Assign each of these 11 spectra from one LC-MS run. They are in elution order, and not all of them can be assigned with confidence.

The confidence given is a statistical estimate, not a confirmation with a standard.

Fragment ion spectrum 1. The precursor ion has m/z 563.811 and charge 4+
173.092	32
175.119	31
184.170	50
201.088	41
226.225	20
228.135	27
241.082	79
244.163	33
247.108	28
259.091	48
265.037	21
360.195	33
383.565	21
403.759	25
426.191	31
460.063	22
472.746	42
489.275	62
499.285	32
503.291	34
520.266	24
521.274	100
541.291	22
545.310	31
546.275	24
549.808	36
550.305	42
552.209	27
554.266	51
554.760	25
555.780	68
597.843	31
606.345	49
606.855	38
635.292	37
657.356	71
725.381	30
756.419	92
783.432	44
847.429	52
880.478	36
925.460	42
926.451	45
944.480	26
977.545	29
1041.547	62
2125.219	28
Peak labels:
m/z 847.429: y7
m/z 944.480: y8 +P
m/z 472.746: y8(2+)
m/z 1041.547: y9 +P
m/z 521.274: y9(2+)
m/z 499.285: b9(2+)
m/z 549.808: b10(2+) +T
m/z 606.345: b11(2+) +I
m/z 783.432: y7-CH4SO
m/z 977.545: y9-CH4SO
m/z 489.275: y9-CH4SO(2+)
m/z 541.291: b10-NH3(2+)
m/z 597.843: b11-NH3(2+)
m/z 550.305: b10(2+) 13C
Likeliest peptide: GRPKAPQVYTIPPPKEQM(ox)AK
ID confidence: uncertain
Other candidates: none

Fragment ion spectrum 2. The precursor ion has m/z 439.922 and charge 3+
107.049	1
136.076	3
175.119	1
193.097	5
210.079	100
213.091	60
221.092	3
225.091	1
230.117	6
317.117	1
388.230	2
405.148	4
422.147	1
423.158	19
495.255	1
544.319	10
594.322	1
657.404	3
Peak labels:
m/z 495.255: y4
m/z 594.322: y5 +V
m/z 136.076: Imm-Y
Likeliest peptide: GKSPQLLVYNAK
ID confidence: uncertain
Other candidates: none

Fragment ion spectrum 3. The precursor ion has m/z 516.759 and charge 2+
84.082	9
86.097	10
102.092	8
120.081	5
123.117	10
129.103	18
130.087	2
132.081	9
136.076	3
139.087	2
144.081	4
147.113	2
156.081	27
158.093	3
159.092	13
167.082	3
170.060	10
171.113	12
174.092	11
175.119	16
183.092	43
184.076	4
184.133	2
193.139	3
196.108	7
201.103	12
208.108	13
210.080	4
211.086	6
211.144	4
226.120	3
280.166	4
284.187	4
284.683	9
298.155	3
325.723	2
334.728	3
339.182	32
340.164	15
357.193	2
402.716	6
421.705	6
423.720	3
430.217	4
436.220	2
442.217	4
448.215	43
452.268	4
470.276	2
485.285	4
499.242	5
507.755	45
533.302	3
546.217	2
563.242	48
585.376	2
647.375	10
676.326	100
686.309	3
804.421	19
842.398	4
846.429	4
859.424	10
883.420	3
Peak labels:
m/z 175.119: y1 +R
m/z 448.215: y4 +GSE
m/z 563.242: y5 +D
m/z 676.326: y6 +I
m/z 804.421: y7 +K
m/z 402.716: y7(2+)
m/z 357.193: b2 +(ac)-WK
m/z 470.276: b3 +I
m/z 158.093: y1-NH3
m/z 546.217: y5-NH3
m/z 339.182: b2-H2O
m/z 340.164: b2-NH3
m/z 452.268: b3-H2O
m/z 201.103: a1
m/z 507.755: precursor-H2O(2+)
m/z 84.082: Imm-K-NH3
m/z 86.097: Imm-L/I
m/z 159.092: Imm-W
Likeliest peptide: (ac)-WKIDGSER
ID confidence: probable
Other candidates: none
Bond coverage: 5 of 7
Residues the ladder does not order: G5-E7

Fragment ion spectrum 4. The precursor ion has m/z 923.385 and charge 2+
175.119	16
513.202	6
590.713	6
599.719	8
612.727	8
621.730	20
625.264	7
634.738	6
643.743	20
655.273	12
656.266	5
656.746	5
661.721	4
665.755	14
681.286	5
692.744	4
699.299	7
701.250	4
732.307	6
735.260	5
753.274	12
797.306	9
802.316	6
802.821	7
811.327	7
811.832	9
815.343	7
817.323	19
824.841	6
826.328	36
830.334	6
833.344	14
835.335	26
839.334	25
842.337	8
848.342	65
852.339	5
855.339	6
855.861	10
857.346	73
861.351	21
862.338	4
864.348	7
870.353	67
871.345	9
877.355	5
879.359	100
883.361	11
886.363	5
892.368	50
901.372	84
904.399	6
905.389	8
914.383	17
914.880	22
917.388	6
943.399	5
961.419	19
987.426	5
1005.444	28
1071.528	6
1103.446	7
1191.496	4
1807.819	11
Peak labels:
m/z 175.119: y1 +R
m/z 732.307: y5
m/z 904.399: y7 +AT
m/z 1005.444: y8 +T
m/z 1191.496: y10 +AD
m/z 655.273: b6
m/z 815.343: y6-H2O
m/z 987.426: y8-H2O
m/z 1103.446: y9-NH3
m/z 914.383: precursor-H2O(2+)
m/z 914.880: precursor-NH3(2+)
Likeliest peptide: ITSVDTADTATYYC(cam)AR, carrying a calcium ion in place of two protons (+37.947 Da) at an undetermined site
ID confidence: uncertain
Other candidates: none

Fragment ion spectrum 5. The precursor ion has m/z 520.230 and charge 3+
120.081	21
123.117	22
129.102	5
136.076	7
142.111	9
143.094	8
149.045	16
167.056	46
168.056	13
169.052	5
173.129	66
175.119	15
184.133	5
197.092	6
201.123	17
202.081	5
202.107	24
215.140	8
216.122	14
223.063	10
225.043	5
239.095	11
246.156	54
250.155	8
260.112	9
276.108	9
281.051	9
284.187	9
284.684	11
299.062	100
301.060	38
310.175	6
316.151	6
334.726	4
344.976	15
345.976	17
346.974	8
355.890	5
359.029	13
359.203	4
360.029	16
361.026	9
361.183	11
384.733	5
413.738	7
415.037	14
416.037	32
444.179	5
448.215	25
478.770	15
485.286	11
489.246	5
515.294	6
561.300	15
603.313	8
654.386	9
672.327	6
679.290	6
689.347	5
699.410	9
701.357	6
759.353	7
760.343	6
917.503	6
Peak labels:
m/z 175.119: y1 +R
m/z 246.156: y2 +A
m/z 361.183: y3 +D
m/z 448.215: y4 +S
m/z 561.300: y5 +L
m/z 201.123: b2 +SL
m/z 316.151: b3 +D
m/z 672.327: y6-NH3
m/z 173.129: a2
Likeliest peptide: SLDIQC(cam)EQLSDAR plus an aluminium ion in place of three protons (+23.958 Da), site not determined
ID confidence: probable
Other candidates: none
Protein: Ribonuclease inhibitor (Rnh1, Q91VI7)
Species: Mus musculus

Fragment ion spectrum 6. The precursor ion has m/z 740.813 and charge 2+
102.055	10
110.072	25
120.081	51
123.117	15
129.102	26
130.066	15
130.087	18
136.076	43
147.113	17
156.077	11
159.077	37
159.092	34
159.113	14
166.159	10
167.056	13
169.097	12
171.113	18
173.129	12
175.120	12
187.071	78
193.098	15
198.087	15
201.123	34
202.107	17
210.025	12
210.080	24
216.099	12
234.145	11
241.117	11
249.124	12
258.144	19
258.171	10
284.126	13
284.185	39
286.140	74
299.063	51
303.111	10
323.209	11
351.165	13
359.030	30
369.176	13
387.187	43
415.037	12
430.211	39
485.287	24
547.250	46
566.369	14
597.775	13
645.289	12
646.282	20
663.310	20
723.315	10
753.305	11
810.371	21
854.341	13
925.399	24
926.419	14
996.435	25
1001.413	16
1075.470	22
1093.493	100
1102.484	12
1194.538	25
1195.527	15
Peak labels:
m/z 156.077: y1 +H
m/z 303.111: y2 +M(ox)
m/z 753.305: y5 +TYW
m/z 854.341: y6 +T
m/z 1001.413: y7 +F
m/z 1102.484: y8 +T
m/z 159.077: b2 +AS
m/z 216.099: b3 +G
m/z 198.087: b3-H2O
m/z 110.072: Imm-H
m/z 120.081: Imm-F
m/z 136.076: Imm-Y
m/z 159.092: Imm-W
Likeliest peptide: ASGYTFTTYWM(ox)H
ID confidence: probable
Other candidates: none
Bond coverage: 8 of 11
Protein: ScFv 6H8 protein (scFv 6H8, Q7TQM2)
Species: Mus musculus
Residues the ladder does not order: A1-S2, T8-W10

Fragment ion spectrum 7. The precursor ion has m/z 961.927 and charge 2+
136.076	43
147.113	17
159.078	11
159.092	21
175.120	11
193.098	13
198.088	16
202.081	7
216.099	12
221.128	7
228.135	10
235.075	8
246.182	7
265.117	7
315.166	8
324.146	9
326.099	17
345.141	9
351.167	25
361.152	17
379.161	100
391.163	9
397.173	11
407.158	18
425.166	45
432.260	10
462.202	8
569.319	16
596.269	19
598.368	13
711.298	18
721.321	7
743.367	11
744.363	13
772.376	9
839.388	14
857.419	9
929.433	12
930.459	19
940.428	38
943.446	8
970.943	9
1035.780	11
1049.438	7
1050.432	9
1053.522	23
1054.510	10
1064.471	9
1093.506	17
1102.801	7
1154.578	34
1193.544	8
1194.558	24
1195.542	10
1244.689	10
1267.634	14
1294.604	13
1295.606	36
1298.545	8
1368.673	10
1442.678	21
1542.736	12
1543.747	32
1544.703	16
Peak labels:
m/z 147.113: y1 +K
m/z 246.182: y2 +V
m/z 432.260: y3 +W
m/z 569.319: y4 +H
m/z 1195.542: y8
m/z 1544.703: y11 +TFT
m/z 159.078: b2 +AS
m/z 216.099: b3 +G
m/z 379.161: b4 +Y
m/z 1064.471: y7-NH3
m/z 198.088: b3-H2O
m/z 361.152: b4-H2O
m/z 462.202: b5-H2O
m/z 351.167: a4
m/z 136.076: Imm-Y
m/z 159.092: Imm-W
Likeliest peptide: ASGYTFTNYWM(diox)HWVK
ID confidence: uncertain
Other candidates: ASGYTFTNYW(diox)MHWVK (outside chance)

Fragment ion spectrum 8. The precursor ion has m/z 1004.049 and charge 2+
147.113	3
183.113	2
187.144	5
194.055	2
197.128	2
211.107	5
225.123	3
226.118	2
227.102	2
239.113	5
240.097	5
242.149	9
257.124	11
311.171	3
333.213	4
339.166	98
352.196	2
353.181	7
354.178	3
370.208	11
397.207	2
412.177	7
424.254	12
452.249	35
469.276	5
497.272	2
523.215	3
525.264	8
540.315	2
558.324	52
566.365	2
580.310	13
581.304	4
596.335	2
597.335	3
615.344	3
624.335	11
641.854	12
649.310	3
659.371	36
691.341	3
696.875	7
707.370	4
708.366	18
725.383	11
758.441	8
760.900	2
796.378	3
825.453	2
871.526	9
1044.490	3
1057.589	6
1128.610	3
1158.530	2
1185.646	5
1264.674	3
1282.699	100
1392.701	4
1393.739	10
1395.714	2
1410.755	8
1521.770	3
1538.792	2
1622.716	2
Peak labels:
m/z 147.113: y1 +K
m/z 333.213: y3 +SV
m/z 558.324: y6 +PGA
m/z 1282.699: y13
m/z 641.854: y13(2+)
m/z 1410.755: y14 +Q
m/z 469.276: b4
m/z 597.335: b5 +Q
m/z 540.315: y6-H2O
m/z 1393.739: y14-NH3
m/z 696.875: y14-H2O(2+)
m/z 760.900: y15-H2O(2+)
m/z 211.107: b2-NH3
m/z 339.166: b3-NH3
m/z 452.249: b4-NH3
m/z 580.310: b5-NH3
m/z 708.366: b6-NH3
m/z 226.118: PGA internal
m/z 242.149: QL internal
m/z 257.124: QQ internal
m/z 370.208: QLQ internal
Likeliest peptide: QVQLQQSD(-h2o)AELVKPGASVK
ID confidence: outside chance
Other candidates: QVQLQQSDAE(-h2o)LVKPGASVK (outside chance); QVQLQQS(-h2o)DAELVKPGASVK (outside chance)

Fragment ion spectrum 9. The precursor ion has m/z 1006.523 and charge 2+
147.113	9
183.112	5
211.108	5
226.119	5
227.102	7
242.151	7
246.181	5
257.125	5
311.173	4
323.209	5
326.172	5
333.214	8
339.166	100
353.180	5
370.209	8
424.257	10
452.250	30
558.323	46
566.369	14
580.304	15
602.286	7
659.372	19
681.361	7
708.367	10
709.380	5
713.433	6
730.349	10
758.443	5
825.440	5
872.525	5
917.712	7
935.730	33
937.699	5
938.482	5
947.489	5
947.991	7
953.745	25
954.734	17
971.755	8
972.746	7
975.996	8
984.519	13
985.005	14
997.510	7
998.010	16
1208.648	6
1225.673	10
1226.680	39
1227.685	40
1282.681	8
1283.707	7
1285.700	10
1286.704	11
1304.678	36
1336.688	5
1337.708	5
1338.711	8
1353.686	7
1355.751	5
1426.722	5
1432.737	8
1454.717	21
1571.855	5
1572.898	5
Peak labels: none made
Likeliest peptide: no reliable match

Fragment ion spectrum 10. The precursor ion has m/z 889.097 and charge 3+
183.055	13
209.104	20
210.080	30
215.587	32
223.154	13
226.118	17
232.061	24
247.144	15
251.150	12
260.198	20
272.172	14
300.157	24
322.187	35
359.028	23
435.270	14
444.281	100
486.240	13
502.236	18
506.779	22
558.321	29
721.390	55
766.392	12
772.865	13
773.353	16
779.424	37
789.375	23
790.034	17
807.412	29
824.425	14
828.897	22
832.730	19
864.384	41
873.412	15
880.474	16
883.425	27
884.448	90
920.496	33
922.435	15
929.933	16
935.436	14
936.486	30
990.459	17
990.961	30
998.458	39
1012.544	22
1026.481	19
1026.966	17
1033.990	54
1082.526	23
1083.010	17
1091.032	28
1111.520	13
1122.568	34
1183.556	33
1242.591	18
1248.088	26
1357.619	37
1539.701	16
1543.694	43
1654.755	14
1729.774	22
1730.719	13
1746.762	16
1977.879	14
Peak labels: none made
Likeliest peptide: unidentified

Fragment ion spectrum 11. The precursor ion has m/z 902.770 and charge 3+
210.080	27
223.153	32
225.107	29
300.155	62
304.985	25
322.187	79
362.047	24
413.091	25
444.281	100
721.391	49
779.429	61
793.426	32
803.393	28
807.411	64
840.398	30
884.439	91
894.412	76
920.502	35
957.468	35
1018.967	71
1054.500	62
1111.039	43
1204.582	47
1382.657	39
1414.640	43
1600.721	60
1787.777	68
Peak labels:
m/z 444.281: y4
m/z 721.391: y6 +YN
m/z 884.439: y7 +Y
m/z 1414.640: y11
m/z 1600.721: y12 +W
m/z 1018.967: y15(2+) +HIW
m/z 1054.500: y16(2+) +A
m/z 1111.039: y17(2+) +L
m/z 300.155: b3 +GLE
m/z 807.411: b7
m/z 920.502: b8 +I
m/z 322.187: LAH internal
Likeliest peptide: GLEWLAHIWWNDDK(cm)YYNPSLK
ID confidence: favoured
Other candidates: none

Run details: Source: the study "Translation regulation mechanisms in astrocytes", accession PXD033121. Sample species: Mus musculus. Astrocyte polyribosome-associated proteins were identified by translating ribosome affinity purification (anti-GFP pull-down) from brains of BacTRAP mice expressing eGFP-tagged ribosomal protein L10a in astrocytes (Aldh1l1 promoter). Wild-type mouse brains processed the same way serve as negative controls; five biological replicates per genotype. Brain homogenate TRAP with anti-GFP magnetic beads after bead and IgG pre-clearing, KCl washes, Laemmli elution, SDS-PAGE single gel slice, in-gel trypsin/Lys-C digestion, label-free LC-MS/MS on Q Exactive HF-X. Proteins were cut into peptides with trypsin. Precursors were fragmented using HCD.